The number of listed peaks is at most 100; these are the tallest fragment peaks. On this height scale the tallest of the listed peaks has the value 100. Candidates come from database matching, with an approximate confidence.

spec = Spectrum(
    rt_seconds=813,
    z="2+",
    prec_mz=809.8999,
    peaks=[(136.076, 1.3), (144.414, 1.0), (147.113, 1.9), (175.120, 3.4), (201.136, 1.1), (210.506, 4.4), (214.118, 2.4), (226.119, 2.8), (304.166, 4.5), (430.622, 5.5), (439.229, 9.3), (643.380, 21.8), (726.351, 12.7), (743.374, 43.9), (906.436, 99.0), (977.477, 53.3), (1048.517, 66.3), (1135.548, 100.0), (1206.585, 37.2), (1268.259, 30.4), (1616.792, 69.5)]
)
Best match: IGAGNASAAYGPNAASAR
Estimated confidence: 90%
Not ruled out: none in contention
PTMs: none
Formula: C67H107N23O24
Theoretical neutral mass: 1617.7859 Da
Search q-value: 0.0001
Protein: Prolyl 4-hydroxylase alpha subunit domain-containing protein (CHLRE_02g100050v5, A0A2K3E271)
Position in protein: 279-296
Species: Chlamydomonas reinhardtii
Measured neutral mass: 1617.785 Da
Order not fixed by the main ion series: I1-N5, G11-A17
Assignments: y1 (175.120); y8 (743.374); y9 (906.436); y10 (977.477); y11 (1048.517); y12 (1135.548); y13 (1206.585); y8-NH3 (726.351); Imm-Y (136.076)

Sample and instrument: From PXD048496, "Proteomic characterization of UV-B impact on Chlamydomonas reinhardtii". In terms of species, the sample is from Chlamydomonas reinhardtii. Peptides were generated by digestion with trypsin. Acquisition was done on Q Exactive HF.